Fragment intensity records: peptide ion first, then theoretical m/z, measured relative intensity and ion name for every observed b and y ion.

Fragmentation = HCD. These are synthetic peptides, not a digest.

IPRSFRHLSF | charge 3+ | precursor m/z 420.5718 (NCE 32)
166.086	521	y(1)
253.118	187	y(2)
379.227	186	b(6)++
447.756	491	b(7)++
454.277	10	b(4)
503.261	12	y(4)
504.299	137	b(8)++
547.815	187	b(9)++
573.812	999	y(9)++
601.346	12	b(5)
757.447	103	b(6)
893.463	34	y(7)

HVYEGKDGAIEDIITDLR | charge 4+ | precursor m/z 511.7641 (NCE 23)
175.119	44	y(1)
237.135	70	b(2)
252.642	21	y(4)++
288.203	149	y(2)
309.184	104	y(5)++
400.198	18	b(3)
400.528	13	b(11)+++
403.230	90	y(3)
415.196	14	b(7)++
479.225	66	b(9)++
504.278	723	y(4)
505.939	169	y(14)+++
529.241	17	b(4)
535.767	137	b(10)++
547.942	15	b(15)+++
600.288	68	b(11)++
617.362	407	y(5)
636.330	43	y(17)+++
657.802	999	b(12)++
714.344	447	b(13)++
714.357	447	b(6)
845.473	19	y(7)

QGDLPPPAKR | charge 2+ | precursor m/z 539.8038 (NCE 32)
175.119	166	y(1)
186.087	80	b(2)
284.682	55	y(5)++
301.114	280	b(3)
333.208	363	y(6)++
389.750	24	y(7)++
414.198	84	b(4)
471.304	73	y(4)
568.357	330	y(5)
665.409	999	y(6)
778.493	104	y(7)
893.520	71	y(8)
950.542	35	y(9)

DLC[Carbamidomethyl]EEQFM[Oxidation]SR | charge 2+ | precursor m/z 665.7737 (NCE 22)
175.119	32	y(1)
229.118	127	b(2)
262.151	124	y(2)
342.660	1	y(5)++
389.149	227	b(3)
407.182	2	y(6)++
409.186	129	y(3)
471.703	2	y(7)++
518.192	94	b(4)
551.718	999	y(8)++
556.255	241	y(4)
608.260	32	y(9)++
647.234	92	b(5)
684.313	222	y(5)
775.293	48	b(6)
813.356	259	y(6)
922.361	40	b(7)
942.399	290	y(7)
1069.396	30	b(8)
1102.429	167	y(8)
1156.429	8	b(9)

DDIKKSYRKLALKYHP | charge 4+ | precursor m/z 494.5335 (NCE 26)
116.071	341	y(1)
231.061	40	b(2)
253.130	11	y(2)
329.190	12	y(5)++
416.193	29	y(3)
421.250	13	y(7)++
440.254	28	b(11)+++
459.266	17	y(11)+++
477.949	66	b(12)+++
501.965	67	y(12)+++
520.647	37	b(13)+++
544.663	130	y(13)+++
567.817	15	b(9)++
582.358	164	y(14)+++
600.335	21	b(5)
620.688	999	b(15)+++
620.700	999	y(15)+++
624.359	21	b(10)++
716.420	18	b(12)++

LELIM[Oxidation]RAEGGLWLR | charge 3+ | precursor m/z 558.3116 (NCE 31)
175.119	84	y(1)
243.134	506	b(2)
288.203	27	y(2)
294.187	9	y(4)++
356.218	74	b(3)
474.282	57	y(3)
529.299	83	y(9)++
602.816	287	y(10)++
644.388	33	y(5)
659.358	409	y(11)++
701.409	128	y(6)
715.900	999	y(12)++
772.439	9	b(6)
780.422	455	y(13)++
830.452	39	y(7)
901.489	43	y(8)

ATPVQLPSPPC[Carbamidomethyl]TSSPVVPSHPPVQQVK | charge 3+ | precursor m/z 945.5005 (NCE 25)
147.113	11	y(1)
173.092	16	b(2)
270.145	21	b(3)
369.213	62	b(4)
497.272	88	b(5)
502.298	15	y(4)
558.812	69	y(10)++
608.346	14	y(11)++
610.356	301	b(6)
698.420	9	y(6)
706.406	38	y(13)++
707.409	13	b(7)
794.441	23	b(8)
795.472	136	y(7)
932.531	12	y(8)
972.504	17	y(18)++
1021.030	412	y(19)++
1064.546	73	y(20)++
1113.073	999	y(21)++
1116.616	135	y(10)
1169.615	140	y(22)++
1215.684	15	y(11)
1233.644	56	y(23)++
1331.705	15	y(25)++
1411.806	28	y(13)

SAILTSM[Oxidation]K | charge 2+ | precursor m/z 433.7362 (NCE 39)
147.113	589	y(1)
159.076	999	b(2)
272.160	320	b(3)
294.148	839	y(2)
381.180	791	y(3)
482.228	969	y(4)
595.312	598	y(5)
708.396	97	y(6)
779.433	17	y(7)

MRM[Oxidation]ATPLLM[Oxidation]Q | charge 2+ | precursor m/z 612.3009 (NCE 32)
147.076	591	y(1)
288.149	43	b(2)
294.112	999	y(2)
304.138	28	b(5)++
352.665	174	b(6)++
407.196	177	y(3)
409.207	109	b(7)++
435.184	19	b(3)
465.749	188	b(8)++
506.221	44	b(4)
539.266	47	b(9)++
607.269	530	b(5)
617.333	295	y(5)
718.380	21	y(6)
789.417	248	y(7)
817.406	804	b(7)
930.490	772	b(8)
1077.525	135	b(9)

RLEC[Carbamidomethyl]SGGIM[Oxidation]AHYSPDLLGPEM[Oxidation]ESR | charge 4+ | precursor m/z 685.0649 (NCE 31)
175.119	148	y(1)
262.151	98	y(2)
382.666	481	y(6)++
391.194	48	y(3)
399.235	22	b(3)
411.177	390	y(7)++
467.719	51	y(8)++
538.229	136	y(4)
614.782	187	b(11)++
667.272	145	y(5)
696.313	254	b(12)++
739.829	358	b(13)++
760.341	59	b(7)
764.324	333	y(6)
821.346	571	y(7)
823.356	79	y(22)+++
845.869	999	b(15)++
873.425	55	b(8)
902.411	536	b(16)++
934.430	83	y(8)
958.953	74	b(17)++
987.464	91	b(18)++
1020.460	31	b(9)
1091.497	54	b(10)
1228.556	26	b(11)
1391.620	21	b(12)

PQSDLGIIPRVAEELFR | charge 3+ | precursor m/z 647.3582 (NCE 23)
175.119	54	y(1)
226.119	593	b(2)
313.151	68	b(3)
428.178	108	b(4)
435.271	34	y(3)
510.285	17	y(8)++
539.306	23	b(10)++
541.262	66	b(5)
558.812	86	y(9)++
564.314	32	y(4)
671.896	58	y(11)++
700.406	297	y(12)++
711.367	53	b(7)
753.402	52	b(14)++
756.948	185	y(13)++
814.462	127	y(14)++
857.978	999	y(15)++
883.478	28	b(16)++
922.007	225	y(16)++